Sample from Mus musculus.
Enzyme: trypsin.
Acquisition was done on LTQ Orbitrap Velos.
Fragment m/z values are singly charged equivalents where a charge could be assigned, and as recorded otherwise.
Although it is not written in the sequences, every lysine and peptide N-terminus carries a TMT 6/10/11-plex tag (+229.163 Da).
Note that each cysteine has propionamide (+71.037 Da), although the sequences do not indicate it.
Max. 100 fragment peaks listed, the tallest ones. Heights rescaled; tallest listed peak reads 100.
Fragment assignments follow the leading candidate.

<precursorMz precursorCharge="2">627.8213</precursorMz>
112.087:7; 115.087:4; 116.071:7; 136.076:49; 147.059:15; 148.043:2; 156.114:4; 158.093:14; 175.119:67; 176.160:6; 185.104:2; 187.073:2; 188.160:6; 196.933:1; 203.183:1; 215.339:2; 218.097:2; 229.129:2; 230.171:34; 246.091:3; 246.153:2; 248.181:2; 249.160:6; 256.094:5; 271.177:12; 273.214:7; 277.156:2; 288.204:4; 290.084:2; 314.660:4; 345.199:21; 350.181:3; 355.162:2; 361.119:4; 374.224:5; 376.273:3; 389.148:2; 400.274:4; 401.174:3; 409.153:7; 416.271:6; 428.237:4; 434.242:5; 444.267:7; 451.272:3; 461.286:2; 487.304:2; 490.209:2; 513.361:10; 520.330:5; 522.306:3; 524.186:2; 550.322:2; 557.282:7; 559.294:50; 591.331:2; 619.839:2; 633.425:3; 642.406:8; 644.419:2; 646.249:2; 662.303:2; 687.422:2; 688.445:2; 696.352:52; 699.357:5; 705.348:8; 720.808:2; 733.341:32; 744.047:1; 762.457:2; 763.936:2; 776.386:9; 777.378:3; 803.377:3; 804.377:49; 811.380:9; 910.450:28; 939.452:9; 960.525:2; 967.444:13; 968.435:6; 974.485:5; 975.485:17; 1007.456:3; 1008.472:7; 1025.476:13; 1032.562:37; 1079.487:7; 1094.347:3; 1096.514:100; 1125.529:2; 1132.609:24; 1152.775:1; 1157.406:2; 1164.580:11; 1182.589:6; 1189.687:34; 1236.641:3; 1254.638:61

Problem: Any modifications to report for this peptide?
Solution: Negative.

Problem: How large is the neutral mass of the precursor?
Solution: A neutral mass of 1253.628 Da follows from (m/z − 1.00728) × 2.

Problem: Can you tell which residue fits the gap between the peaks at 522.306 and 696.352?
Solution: Taking the difference yields 174.046, in agreement with cysteine (C) with propionamide, residue mass 174.046.

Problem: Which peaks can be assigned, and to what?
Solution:
- 175.119: y1 +R
- 288.204: y2 +L
- 451.272: y3 +Y
- 522.306: y4 +A
- 696.352: y5 +C
- 811.380: y6 +D
- 910.450: y7 +V
- 345.199: b1 +D
- 444.267: b2 +V
- 559.294: b3 +D
- 733.341: b4 +C
- 804.377: b5 +A
- 967.444: b6 +Y
- 158.093: y1-NH3
- 271.177: y2-NH3
- 434.242: y3-NH3
- 416.271: a2
- 705.348: a4
- 776.386: a5
- 939.452: a6
- 1254.638: p
- 218.097: internal CA-CO
- 246.091: internal CA
- 249.160: internal YL-CO
- 277.156: internal YL
- 290.084: internal DC
- 361.119: internal DCA
- 389.148: internal VDC
- 409.153: internal CAY
- 524.186: internal DCAY
- 112.087: R-NH3 immonium
- 136.076: Y immonium
- 230.171: tag ion

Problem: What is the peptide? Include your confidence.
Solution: DVDCAYLR
Estimated probability: 99%